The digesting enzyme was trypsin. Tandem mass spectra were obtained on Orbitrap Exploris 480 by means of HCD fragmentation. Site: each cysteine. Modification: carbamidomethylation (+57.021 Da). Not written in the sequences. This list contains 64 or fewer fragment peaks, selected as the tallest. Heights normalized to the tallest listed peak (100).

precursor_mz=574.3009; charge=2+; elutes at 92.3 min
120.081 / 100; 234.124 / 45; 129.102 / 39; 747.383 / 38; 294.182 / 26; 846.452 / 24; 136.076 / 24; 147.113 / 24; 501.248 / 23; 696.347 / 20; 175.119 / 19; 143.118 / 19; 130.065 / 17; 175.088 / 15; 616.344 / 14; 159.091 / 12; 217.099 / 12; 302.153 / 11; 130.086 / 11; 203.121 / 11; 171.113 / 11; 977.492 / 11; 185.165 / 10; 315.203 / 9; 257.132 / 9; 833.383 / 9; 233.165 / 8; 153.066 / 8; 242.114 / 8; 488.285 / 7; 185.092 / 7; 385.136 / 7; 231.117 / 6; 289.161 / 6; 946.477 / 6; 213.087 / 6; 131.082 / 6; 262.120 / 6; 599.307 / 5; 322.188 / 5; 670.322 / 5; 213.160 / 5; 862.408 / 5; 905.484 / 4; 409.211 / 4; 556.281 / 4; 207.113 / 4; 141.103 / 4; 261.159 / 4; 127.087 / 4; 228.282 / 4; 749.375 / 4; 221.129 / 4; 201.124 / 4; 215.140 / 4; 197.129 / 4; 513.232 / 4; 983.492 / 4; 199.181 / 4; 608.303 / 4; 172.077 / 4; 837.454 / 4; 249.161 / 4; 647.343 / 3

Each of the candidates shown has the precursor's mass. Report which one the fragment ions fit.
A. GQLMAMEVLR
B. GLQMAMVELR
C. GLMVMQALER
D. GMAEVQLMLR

Choice C (GLMVMQALER).

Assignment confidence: confident
Fragment assignments:
a2 143.12
b2 171.11
y1 175.12
b3 302.15
y4 488.29
y5 616.34
y6 747.38
y7 846.45
y8 977.49